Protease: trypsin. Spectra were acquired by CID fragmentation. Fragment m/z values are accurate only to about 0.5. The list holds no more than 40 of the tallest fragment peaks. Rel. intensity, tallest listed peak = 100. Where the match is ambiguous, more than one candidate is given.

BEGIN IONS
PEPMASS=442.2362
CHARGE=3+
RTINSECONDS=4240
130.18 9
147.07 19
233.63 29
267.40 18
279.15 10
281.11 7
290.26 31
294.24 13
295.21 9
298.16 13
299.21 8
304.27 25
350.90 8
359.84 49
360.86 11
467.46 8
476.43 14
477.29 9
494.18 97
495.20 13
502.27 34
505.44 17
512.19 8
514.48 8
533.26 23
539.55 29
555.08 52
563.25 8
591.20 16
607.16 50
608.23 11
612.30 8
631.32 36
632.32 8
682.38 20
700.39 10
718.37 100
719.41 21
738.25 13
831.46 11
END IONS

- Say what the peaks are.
    147.07 y1
  281.11 b2-NH3
  298.16 b2
  304.27 b5++
  350.90 y6-H2O++
  359.84 y6++
  494.18 b4
  495.20 b4 13C
  502.27 y4
  505.44 y9-H2O++
  514.48 y9++
  533.26 b9++
  607.16 b5
  608.23 b5 13C
  631.32 y5
  632.32 y5 13C
  700.39 y6-H2O
  718.37 y6
  719.41 y6 13C
  831.46 y7

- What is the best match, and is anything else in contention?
  C[+57.0215]HPVLSEEIIK (confidence 99%)

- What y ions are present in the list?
  y1, y4, y5, y6, y7 and y9.

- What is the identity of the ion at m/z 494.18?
  m/z 494.18 is labelled b4, which refers to the first 4 residues (CHPV), charge 1+.

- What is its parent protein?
  Integral HD domain-containing protein (B9G79_07115, A0A1Z3N7E1, Bdellovibrio bacteriovorus), residues 93 to 103.